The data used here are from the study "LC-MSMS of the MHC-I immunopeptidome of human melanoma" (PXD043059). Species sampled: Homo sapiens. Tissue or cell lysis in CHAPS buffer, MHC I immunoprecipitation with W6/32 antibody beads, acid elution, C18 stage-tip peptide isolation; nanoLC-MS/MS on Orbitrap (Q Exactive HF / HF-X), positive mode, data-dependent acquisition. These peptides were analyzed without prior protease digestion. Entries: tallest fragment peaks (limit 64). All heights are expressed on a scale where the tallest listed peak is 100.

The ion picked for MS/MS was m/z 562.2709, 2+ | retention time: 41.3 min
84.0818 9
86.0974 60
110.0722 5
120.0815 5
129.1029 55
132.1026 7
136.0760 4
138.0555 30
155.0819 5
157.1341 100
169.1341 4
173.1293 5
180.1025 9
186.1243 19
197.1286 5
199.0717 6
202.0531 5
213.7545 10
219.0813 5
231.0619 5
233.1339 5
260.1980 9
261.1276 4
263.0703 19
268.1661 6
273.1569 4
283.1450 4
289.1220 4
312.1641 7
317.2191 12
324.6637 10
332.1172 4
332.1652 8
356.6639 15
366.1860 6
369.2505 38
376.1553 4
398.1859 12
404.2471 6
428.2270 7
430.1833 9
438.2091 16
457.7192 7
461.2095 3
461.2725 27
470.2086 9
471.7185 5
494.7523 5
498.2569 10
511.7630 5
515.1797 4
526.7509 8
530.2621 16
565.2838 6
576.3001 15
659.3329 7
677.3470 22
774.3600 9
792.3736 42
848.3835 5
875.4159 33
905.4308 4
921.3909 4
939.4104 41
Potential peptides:
1. ALM(ox)DTDGSGKL - 99%
Formula: C45H78N12O19S | Calculated mass: 1122.5227 Da | Precursor error: +4.1 ppm | Explained intensity: 60% | Cleavages seen: 10 of 10 | From protein: Calpain-3 (CAPN3, P20807) | Taxon: Homo sapiens | Precursor neutral mass: 1122.527 Da
Annotation:
132.10 y1
260.20 y2
317.22 y3
404.25 y4
461.27 y5
576.30 y6
677.35 y7
792.37 y8
939.41 y9
470.21 y9++
526.75 y10++
332.17 b3
659.33 y7-H2O
774.36 y8-H2O
875.42 y9-CH4SO
438.21 y9-CH4SO++
494.75 y10-CH4SO++
268.17 b3-CH4SO
157.13 a2
186.12 internal GK
233.13 internal LM(ox)-CO
261.13 internal LM(ox)
263.07 internal M(ox)D
273.16 internal SGK
376.16 internal LM(ox)D
84.08 immonium K-NH3
86.10 immonium L/I